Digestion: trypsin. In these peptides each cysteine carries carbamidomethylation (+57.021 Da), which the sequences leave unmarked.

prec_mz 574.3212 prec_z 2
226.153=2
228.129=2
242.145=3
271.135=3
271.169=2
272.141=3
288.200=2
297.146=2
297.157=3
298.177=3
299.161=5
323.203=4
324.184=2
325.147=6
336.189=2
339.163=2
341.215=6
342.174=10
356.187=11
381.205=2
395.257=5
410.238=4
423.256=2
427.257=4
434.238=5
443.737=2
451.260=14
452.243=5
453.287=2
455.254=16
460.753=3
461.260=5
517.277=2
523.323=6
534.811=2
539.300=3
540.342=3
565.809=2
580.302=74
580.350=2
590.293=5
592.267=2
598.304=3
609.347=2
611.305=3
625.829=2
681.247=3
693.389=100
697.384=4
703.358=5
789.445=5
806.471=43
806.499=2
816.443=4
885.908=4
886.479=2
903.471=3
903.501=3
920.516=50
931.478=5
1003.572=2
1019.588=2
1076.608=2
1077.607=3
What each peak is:
288.200 → y_2
451.260 → y_3
580.302 → y_4
693.389 → y_5
806.471 → y_6
920.516 → y_7
460.753 → y_7^2
1019.588 → y_8
1076.608 → y_9
228.129 → b_3
342.174 → b_4
455.254 → b_5
697.384 → b_7
271.169 → y_2-17
434.238 → y_3-17
789.445 → y_6-17
903.501 → y_7-17
452.243 → y_7-17^2
325.147 → b_4-17
565.809 → prec-17^2
271.135 → GVN internal
341.215 → NLL internal
Interpretation: AGVNLLEYLR
ID confidence: very high, 99%
Next best: none in contention
Modifications: none; Chemical formula: C52H86N14O15; Monoisotopic mass: 1146.6397 Da; Mass error: -10.3 ppm; Explained intensity: 72%; Cleavages seen: 8 of 9; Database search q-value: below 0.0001